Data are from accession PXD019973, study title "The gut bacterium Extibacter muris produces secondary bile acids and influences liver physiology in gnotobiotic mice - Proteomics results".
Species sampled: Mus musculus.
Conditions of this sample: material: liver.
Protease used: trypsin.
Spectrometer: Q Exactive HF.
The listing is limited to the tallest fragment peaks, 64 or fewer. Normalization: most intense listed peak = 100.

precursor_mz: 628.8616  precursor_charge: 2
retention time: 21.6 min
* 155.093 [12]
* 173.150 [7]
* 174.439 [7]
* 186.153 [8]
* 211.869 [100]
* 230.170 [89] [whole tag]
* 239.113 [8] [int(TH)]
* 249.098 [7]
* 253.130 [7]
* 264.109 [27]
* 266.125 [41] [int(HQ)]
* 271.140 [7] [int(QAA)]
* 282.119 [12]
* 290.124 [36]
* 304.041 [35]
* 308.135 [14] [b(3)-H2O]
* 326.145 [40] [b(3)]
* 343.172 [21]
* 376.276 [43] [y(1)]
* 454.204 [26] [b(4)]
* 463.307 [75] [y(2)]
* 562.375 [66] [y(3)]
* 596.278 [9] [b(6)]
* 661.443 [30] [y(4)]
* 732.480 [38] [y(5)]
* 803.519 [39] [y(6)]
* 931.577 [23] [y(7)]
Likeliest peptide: STHQAAVVSK[TMT6plex], very strong
Chemical formula: C51[13C]4H94N15[15N]O17; Theoretical neutral mass: 1255.7087 Da; Precursor error: -0.1 ppm; Explained intensity: 66%; Backbone bonds with an ion: 7 of 9; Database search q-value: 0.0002; Source protein: Caldesmon 1 (Cald1, E9QA15); Location: 640-649